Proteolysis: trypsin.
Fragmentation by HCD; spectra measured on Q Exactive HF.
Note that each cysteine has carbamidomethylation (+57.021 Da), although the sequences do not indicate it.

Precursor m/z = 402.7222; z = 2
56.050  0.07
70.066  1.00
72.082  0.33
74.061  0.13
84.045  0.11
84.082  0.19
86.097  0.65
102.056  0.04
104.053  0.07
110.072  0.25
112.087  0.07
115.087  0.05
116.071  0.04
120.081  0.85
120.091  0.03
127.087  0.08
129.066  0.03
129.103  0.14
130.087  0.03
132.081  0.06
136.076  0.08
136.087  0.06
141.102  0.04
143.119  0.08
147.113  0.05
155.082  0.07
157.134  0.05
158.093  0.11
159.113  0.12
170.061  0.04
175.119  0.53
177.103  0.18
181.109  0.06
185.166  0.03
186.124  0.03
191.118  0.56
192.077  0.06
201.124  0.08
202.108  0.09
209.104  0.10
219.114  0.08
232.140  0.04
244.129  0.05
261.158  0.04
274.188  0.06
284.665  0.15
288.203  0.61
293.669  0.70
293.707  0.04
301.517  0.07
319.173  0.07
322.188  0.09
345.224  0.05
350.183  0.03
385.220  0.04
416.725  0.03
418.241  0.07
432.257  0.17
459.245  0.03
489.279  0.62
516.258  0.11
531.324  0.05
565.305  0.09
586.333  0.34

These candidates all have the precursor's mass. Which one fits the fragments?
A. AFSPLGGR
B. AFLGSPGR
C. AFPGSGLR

Candidate C, AFPGSGLR.

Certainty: 99%
Marked peaks:
- 70.066: P immonium
- 86.097: L/I immonium
- 112.087: R-NH3 immonium
- 120.081: F immonium
- 127.087: int(PG-CO)
- 155.082: int(PG)
- 158.093: y_1-NH3+
- 175.119: y_1+
- 191.118: a_2+
- 219.114: b_2+
- 284.665: y_6-H2O++
- 288.203: y_2+
- 293.669: y_6++
- 345.224: y_3+
- 432.257: y_4+
- 489.279: y_5+
- 586.333: y_6+